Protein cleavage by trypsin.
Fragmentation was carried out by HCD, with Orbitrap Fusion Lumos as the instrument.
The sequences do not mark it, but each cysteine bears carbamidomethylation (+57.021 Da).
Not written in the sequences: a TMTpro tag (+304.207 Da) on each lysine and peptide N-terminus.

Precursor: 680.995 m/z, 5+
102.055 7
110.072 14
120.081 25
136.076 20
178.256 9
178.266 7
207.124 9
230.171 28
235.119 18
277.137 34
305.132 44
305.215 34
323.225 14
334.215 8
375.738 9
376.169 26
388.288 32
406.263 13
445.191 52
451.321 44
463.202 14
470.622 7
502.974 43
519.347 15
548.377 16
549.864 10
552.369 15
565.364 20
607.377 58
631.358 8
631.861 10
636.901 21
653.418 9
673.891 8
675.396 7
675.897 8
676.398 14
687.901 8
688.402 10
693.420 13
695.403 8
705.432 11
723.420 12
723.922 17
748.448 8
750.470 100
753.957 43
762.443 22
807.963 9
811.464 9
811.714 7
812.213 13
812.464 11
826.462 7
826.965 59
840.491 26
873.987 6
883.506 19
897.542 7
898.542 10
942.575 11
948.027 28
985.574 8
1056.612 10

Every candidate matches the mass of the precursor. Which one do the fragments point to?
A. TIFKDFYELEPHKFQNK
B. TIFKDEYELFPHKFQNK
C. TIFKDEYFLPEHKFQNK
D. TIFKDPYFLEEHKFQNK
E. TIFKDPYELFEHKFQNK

Which one? A, TIFKDFYELEPHKFQNK.

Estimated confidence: 99%
Fragment matches:
  102.055 imm(E)
  110.072 imm(H)
  120.081 imm(F)
  136.076 imm(Y)
  207.124 internal-PH-CO
  235.119 internal-PH
  305.215 cleaved tag
  406.263 b1
  451.321 y1
  470.622 y6+++
  502.974 y7+++
  519.347 b2
  549.864 b4++
  565.364 y2
  607.377 b5++
  636.901 y5++
  676.398 y3-NH3
  693.420 y3
  695.403 internal-FKD
  705.432 y6++
  753.957 y7++
  762.443 b7++
  826.965 b8++
  840.491 y4
  883.506 b9++
  948.027 b10++